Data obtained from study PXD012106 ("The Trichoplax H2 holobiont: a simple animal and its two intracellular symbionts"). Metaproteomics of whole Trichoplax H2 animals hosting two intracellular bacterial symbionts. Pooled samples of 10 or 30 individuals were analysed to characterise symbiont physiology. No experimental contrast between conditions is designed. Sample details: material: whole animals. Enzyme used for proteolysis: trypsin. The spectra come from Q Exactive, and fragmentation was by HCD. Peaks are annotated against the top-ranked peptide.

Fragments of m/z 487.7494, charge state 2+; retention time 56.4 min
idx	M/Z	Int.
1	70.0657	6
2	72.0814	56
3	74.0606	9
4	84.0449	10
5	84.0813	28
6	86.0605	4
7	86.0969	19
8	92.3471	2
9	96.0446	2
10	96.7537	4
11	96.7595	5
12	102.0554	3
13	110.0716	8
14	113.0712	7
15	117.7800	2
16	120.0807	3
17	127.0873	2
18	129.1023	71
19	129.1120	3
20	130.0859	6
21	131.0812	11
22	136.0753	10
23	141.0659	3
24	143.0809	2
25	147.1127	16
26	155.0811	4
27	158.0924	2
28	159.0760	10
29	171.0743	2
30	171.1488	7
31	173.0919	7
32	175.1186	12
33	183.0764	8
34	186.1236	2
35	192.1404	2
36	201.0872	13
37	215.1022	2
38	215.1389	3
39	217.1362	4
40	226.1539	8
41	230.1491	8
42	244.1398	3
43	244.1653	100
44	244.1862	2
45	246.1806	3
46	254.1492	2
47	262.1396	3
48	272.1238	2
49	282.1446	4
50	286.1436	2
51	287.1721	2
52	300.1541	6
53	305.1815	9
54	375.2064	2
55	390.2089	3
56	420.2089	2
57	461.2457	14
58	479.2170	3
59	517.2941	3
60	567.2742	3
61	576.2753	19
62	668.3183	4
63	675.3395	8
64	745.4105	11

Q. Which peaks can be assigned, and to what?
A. y1 +R 175.1186, y4 +ASG 390.2089, y5 +A 461.2457, y6 +D 576.2753, y7 +V 675.3395, b2 +EA 201.0872, b3 +V 300.1541, y1-NH3 158.0924, b2-H2O 183.0764, b3-H2O 282.1446, b6-H2O 567.2742, a1 102.0554, a2 173.0919, Imm-V 72.0814, Imm-E-H2O 84.0449, Imm-R 129.1120

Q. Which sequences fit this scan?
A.
  EAVVDAASGR, 0.99

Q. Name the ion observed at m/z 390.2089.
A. m/z 390.2089: y4, the last 4 residues (ASGR), charge 1+.

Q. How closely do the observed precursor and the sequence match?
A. Since the calculated m/z is 487.7487, the error works out to +1.4 ppm.

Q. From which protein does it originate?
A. Luciferin 4-monooxygenase (TRIADDRAFT_56202, B3RXG7, Trichoplax adhaerens), residues 32 to 41.

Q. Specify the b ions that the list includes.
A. b2 and b3.